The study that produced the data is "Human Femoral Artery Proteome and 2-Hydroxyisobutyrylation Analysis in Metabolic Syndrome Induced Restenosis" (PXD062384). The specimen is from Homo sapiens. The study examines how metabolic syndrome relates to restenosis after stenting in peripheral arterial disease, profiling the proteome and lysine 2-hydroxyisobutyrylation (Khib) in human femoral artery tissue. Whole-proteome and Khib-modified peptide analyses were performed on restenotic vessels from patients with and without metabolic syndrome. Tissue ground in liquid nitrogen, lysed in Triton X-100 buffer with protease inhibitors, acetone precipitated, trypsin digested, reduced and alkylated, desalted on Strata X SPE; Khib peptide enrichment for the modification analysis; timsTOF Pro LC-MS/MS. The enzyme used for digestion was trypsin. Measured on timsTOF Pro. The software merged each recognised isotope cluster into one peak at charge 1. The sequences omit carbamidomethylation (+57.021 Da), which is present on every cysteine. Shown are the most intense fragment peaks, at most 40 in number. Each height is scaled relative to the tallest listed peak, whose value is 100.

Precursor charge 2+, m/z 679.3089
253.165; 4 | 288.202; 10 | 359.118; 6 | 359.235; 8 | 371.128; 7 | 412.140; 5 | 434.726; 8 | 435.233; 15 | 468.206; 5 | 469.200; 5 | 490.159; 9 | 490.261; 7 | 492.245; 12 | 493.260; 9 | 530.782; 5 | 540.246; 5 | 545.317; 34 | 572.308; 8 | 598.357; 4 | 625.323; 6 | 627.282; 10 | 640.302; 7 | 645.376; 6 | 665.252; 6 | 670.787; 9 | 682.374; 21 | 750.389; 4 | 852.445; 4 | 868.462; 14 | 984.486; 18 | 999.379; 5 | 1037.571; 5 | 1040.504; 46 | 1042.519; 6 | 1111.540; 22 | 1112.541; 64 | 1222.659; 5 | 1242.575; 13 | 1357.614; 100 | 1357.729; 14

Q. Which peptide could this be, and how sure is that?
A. DMAGDWHWALR [near certain]

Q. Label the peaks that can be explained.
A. 1357.614 precursor, 1040.504 y8, 545.317 y4, 1111.540 y9, 682.374 y5, 868.462 y6, 1242.575 y10, 492.245 y7²⁺, 288.202 y2, 670.787 precursor-NH3²⁺, 490.159 b5, 359.235 y3, 434.726 y6²⁺, 999.379 b8